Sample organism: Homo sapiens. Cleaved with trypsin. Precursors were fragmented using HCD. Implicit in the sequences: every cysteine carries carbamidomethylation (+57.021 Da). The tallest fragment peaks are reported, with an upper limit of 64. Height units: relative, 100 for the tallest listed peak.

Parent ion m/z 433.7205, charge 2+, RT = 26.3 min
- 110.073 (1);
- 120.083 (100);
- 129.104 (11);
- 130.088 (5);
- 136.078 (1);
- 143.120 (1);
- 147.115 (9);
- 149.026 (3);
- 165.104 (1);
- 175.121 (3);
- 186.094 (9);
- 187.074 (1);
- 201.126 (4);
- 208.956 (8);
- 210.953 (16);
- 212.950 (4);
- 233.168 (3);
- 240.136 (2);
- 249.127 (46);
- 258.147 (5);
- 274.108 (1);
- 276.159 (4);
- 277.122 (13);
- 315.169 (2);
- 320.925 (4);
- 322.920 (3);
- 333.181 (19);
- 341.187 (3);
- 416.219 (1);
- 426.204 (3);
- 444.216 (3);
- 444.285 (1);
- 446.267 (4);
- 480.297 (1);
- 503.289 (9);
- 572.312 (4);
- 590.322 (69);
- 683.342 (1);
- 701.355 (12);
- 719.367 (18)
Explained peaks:
- imm F, 120.083
- y1-H2O+, 129.104
- y1-NH3+, 130.088
- y1+, 147.115
- int(GE), 187.074
- a2+, 249.127
- y2-H2O+, 258.147
- int(Q[Deamidated]SG), 274.108
- y2+, 276.159
- b2+, 277.122
- y3-H2O+, 315.169
- y3+, 333.181
- y4+, 446.267
- y5+, 503.289
- y6-H2O+, 572.312
- y6+, 590.322
- y7-H2O+, 701.355
- y7+, 719.367
Plausible peptides:
  FQ[Deamidated]SGIGEK 0.99
Molecular formula: C38H59N9O14
Calculated monoisotopic mass: 865.4181 Da
Share of listed intensity explained: 81%
Organism: Homo sapiens
Precursor neutral mass: 865.426 Da
Order not fixed by the main ion series: none